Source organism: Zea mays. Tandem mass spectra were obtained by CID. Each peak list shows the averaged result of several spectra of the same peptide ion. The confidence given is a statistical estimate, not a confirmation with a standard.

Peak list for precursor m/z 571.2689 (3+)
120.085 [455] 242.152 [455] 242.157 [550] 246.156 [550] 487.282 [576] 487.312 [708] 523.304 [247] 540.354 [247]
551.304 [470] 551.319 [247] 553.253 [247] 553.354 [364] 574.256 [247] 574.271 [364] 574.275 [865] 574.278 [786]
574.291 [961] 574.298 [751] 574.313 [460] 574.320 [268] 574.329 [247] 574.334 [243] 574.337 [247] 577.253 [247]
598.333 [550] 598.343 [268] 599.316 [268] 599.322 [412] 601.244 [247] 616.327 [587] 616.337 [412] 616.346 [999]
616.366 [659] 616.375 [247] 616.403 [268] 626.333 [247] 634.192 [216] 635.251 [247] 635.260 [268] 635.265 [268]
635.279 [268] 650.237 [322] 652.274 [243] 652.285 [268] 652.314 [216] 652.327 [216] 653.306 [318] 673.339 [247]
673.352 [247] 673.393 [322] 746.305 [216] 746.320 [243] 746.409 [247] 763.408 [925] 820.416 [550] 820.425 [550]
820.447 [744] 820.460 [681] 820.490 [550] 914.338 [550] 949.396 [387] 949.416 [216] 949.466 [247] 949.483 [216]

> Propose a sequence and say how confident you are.
IQYDDQEGFEQIAR
Estimated probability: 0.99

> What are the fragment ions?
242.152 b2
246.156 y2
487.312 y4
598.333 y5-H2O
599.316 y5-NH3
616.337 y5
635.265 b5
746.305 b6-NH3
763.408 y6
820.425 y7
949.396 b8
949.466 y8

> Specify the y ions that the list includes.
y2, y4, y5, y6, y7 and y8.